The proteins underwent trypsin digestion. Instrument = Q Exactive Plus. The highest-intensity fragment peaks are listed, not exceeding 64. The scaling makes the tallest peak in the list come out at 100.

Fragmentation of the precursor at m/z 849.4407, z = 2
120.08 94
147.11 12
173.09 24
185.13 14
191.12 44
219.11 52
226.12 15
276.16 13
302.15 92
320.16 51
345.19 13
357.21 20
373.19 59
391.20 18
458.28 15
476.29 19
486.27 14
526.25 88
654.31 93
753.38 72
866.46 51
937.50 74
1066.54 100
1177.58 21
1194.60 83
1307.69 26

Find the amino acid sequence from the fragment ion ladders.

Precursor (2+) at m/z 849.4407: neutral mass 1696.867 Da.

The y ions, taken from the C-terminus, build up from water plus a proton (19.018):
y1 147.11: +128.09 = K
y2 276.16: +129.05 = E
y4 526.25: +250.09 = a gap that may be S + Y (this step gives no order)
y5 654.31: +128.06 = Q
y6 753.38: +99.07 = V
y7 866.46: +113.08 = L/I
y8 937.50: +71.04 = A
y9 1066.54: +129.04 = E
y10 1194.60: +128.06 = Q
y11 1307.69: +113.09 = L/I
Mass difference, last y ion to MH+: 390.18 = an unassigned stretch

b series, reading in from the N-terminus, initial value a proton (1.007):
b2 219.11: +218.10 = a gap that may be A + F (this step gives no order)
b3 320.16: +101.05 = T
b4 391.20: +71.04 = A

Combined: [gap 218.10]TALQEALVQ[gap 250.09]EK. These steps give only the mass of each gap. L = Leu or Ile.

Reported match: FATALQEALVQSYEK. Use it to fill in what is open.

FA weighs 218.106, for the gap of 218.10.
SY weighs 250.095, for the gap of 250.09.
Whole peptide: calculated 1696.867 Da, measured 1696.867.

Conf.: 99%
Identified fragments: 120.08 (imm F) | 147.11 (y1) | 173.09 (int. AT) | 185.13 (int. AL) | 191.12 (a2) | 219.11 (b2) | 276.16 (y2) | 302.15 (b3-H2O) | 320.16 (b3) | 357.21 (int. ATAL) | 373.19 (b4-H2O) | 391.20 (b4) | 486.27 (b5-H2O) | 526.25 (y4) | 654.31 (y5) | 753.38 (y6) | 866.46 (y7) | 937.50 (y8) | 1066.54 (y9) | 1177.58 (y10-NH3) | 1194.60 (y10) | 1307.69 (y11)